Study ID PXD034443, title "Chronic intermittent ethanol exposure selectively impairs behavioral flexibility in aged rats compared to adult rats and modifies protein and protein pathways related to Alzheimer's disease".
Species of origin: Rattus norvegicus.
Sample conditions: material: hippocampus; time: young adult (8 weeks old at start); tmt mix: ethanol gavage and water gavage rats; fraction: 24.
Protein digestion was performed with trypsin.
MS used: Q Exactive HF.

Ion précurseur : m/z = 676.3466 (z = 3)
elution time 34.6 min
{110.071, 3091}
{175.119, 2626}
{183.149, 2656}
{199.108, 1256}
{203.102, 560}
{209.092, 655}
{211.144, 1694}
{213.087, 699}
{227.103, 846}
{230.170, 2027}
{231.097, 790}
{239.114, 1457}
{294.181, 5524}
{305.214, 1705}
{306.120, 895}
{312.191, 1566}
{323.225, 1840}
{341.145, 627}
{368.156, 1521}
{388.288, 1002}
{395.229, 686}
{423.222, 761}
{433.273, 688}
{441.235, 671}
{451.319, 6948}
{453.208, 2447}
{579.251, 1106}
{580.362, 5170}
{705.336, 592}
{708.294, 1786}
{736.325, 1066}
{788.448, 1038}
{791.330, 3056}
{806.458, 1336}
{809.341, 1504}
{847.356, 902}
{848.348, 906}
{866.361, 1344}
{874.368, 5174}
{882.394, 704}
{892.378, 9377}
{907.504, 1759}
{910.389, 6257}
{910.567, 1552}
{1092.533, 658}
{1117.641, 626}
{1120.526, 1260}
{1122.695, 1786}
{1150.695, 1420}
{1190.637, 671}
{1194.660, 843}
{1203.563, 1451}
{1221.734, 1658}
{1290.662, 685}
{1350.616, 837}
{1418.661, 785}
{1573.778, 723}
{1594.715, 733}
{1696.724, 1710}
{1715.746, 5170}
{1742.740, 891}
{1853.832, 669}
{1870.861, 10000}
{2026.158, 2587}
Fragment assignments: 892.378 is b8-H2O, 451.319 is y1, 910.389 is b8, 294.181 is int. TPL-H2O, 580.362 is y2, 110.071 is immonium H, 791.330 is b7-H2O, 708.294 is b6, 907.504 is y5, 305.214 is tag ion, 312.191 is int. TPL, 368.156 is b3, 809.341 is b7, 239.114 is b2, 1203.563 is b11-H2O, 806.458 is y4, 1120.526 is b10, 579.251 is b5, 788.448 is y4-H2O, 1350.616 is b12, 882.394 is a8, 441.235 is int. PLTE, 1092.533 is a10, 341.145 is int. EPN, 1117.641 is y7
Best match: HTEPNETTPLTEPEK(tmtpro)
Confidence in the match: firm
Could also be: none
Mods: a TMTpro tag on K15 | Formula: C81[13C]7H140N20[15N]2O32 | Precursor mass error: +0.0 ppm | Explained intensity: 49% | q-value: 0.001 | Neutral mass: 2026.018 Da